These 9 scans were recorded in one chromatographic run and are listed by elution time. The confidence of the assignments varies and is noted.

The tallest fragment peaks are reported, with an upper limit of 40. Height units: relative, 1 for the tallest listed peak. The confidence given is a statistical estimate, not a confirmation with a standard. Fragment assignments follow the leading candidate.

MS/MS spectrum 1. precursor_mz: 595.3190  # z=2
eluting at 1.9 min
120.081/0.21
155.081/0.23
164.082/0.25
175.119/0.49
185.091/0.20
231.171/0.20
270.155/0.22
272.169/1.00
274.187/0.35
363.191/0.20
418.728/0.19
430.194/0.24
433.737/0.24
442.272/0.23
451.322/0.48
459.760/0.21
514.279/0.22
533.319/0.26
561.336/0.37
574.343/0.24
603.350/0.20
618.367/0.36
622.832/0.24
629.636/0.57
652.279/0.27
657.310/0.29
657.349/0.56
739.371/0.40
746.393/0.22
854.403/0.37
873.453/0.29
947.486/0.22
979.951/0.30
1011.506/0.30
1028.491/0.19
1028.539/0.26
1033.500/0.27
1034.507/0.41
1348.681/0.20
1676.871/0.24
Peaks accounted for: {"y1": 175.119, "y2": 272.169, "y5": 657.310, "b2": 533.319}
Proposed sequence: [TMTpro]-IDQPC[Carbamidomethyl]PR
Certainty: 0.25
Precursor neutral mass: 1188.623 Da

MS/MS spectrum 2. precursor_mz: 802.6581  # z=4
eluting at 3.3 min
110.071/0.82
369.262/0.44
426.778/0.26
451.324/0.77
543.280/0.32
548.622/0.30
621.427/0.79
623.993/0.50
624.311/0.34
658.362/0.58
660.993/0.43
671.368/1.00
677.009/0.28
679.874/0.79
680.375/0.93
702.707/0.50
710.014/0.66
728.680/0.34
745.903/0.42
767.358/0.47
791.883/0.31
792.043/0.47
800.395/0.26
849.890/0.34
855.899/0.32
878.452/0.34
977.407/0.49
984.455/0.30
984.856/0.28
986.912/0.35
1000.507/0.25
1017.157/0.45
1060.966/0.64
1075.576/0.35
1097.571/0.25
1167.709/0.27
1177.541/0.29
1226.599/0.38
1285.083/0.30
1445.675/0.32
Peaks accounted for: none made
Proposed sequence: no peptide assigned
Precursor neutral mass: 3206.603 Da

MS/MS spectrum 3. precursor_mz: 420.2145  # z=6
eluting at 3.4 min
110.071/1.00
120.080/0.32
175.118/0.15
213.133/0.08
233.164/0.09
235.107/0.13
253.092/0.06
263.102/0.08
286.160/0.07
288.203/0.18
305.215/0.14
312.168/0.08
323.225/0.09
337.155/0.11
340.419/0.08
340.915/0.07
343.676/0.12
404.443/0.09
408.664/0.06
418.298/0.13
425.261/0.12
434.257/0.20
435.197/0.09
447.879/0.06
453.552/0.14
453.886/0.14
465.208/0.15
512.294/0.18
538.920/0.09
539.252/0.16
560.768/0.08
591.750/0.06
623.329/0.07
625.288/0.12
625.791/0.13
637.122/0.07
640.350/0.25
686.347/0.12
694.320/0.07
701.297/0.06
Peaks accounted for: none made
Proposed sequence: unassigned
Precursor neutral mass: 2515.243 Da

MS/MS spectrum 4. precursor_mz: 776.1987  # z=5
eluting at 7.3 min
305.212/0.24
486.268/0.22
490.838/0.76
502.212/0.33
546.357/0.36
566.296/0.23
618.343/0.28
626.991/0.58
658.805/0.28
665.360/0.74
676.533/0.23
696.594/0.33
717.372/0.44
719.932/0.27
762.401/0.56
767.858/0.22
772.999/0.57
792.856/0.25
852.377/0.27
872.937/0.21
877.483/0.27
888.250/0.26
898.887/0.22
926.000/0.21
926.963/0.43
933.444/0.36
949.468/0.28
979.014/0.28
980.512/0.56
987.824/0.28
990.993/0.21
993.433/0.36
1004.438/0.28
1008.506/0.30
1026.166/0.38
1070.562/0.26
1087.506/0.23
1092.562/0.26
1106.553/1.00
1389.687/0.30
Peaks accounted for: {"y3 2+": 490.838, "b2": 566.296, "b3": 665.360, "b4": 762.401, "y4-NH3 2+": 546.357, "whole tag": 305.212}
Proposed sequence: [TMTpro]-TC[Carbamidomethyl]VPSTSAEDMSENVPIAEDTTEQPK[TMTpro]K[TMTpro]
Certainty: 0.40
Precursor neutral mass: 3875.957 Da

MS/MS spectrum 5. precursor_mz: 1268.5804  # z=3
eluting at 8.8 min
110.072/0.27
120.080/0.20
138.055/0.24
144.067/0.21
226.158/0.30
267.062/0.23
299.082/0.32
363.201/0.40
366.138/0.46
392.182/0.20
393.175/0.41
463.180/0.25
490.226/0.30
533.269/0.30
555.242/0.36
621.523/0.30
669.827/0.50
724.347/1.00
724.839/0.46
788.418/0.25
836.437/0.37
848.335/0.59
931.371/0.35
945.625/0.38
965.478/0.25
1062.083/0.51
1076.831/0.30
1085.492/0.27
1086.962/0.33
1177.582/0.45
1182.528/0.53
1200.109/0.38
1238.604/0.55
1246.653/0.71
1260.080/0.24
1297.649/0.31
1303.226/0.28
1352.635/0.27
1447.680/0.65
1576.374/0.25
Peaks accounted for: {"y9": 1085.492, "y10": 1182.528, "y13": 1447.680, "y13 2+": 724.347, "b6": 836.437, "b7": 965.478, "b9": 1238.604, "internal PPAP": 363.201, "internal QYT": 393.175, "internal FGEE": 463.180, "F immonium": 120.080}
Proposed sequence: [TMTpro]-QASTGSELC[Carbamidomethyl]SPSPGSGSFGEEPPAPQYTGPFC[Carbamidomethyl]GR
Certainty: 0.60
Precursor neutral mass: 3802.719 Da

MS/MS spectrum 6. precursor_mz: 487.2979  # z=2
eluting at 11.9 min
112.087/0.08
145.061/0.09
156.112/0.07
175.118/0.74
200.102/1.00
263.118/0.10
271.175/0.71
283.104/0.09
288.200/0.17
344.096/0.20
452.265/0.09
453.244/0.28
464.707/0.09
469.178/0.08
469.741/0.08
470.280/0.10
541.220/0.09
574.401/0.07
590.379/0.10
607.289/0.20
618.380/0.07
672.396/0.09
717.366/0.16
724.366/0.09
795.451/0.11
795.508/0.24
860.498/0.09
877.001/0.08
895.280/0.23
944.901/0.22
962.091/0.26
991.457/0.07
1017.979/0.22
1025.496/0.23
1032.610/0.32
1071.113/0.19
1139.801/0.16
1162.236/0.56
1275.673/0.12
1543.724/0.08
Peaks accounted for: none made
Proposed sequence: unidentified
Precursor neutral mass: 972.581 Da

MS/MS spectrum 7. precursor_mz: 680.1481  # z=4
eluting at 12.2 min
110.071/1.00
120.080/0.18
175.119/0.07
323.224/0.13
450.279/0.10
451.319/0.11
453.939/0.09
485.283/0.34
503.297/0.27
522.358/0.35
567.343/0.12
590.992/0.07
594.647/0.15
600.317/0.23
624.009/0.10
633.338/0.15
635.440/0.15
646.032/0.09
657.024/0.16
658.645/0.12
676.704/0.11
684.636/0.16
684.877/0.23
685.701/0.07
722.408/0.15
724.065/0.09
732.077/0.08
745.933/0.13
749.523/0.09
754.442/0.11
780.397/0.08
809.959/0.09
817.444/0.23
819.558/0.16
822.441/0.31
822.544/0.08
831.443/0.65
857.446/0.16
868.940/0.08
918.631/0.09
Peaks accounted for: none made
Proposed sequence: unassigned
Precursor neutral mass: 2716.563 Da

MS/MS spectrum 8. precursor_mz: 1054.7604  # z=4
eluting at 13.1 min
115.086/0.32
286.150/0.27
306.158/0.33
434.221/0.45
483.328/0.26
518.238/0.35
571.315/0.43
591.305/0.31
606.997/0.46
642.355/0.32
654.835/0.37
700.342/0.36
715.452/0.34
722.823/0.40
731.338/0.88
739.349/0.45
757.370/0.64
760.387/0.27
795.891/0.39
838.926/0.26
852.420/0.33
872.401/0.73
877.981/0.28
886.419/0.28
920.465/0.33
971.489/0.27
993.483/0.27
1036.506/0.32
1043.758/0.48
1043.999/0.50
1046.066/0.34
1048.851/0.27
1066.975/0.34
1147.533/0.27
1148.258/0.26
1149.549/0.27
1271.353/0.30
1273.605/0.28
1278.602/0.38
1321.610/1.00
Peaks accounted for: none made
Proposed sequence: no confident match
Precursor neutral mass: 4215.012 Da

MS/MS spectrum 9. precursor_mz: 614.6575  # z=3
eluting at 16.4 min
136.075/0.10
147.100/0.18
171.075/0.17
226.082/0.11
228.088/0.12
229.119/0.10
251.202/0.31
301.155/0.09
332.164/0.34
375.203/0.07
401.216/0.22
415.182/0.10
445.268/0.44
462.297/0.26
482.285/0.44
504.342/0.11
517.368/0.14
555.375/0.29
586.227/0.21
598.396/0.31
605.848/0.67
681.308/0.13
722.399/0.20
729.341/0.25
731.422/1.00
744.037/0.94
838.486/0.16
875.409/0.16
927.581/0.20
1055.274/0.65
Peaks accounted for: none made
Proposed sequence: unidentified
Precursor neutral mass: 1840.951 Da

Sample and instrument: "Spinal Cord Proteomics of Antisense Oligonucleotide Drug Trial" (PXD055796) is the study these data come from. Source organism: Homo sapiens. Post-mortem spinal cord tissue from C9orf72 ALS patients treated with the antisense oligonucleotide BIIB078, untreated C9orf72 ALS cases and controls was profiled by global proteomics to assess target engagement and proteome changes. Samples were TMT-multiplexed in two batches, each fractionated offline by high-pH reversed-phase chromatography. Sample details: run type: fraction series; material: spinal cord tissue; extract: high-pH reversed-phase peptide fraction; fraction: 58. The protease used was trypsin. Measured on Orbitrap Astral (HCD).